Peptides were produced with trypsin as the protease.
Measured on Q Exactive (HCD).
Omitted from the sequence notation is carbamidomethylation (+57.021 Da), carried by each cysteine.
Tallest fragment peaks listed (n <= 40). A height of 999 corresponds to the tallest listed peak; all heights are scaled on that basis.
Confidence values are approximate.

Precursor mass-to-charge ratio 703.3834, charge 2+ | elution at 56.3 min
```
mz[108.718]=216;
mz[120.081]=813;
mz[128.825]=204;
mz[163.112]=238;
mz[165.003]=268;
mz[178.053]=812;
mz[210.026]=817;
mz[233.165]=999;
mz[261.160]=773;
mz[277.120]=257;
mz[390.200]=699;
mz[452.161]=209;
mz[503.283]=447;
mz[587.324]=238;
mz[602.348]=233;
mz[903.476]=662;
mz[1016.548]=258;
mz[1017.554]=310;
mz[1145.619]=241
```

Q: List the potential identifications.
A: LFEISDVVLQDK (0.99)

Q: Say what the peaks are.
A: F immonium (120.081); a2 (233.165); b2 (261.160); b3 (390.200); b4 (503.283); y5 (602.348); b8 (903.476)

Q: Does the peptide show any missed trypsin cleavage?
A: Zero.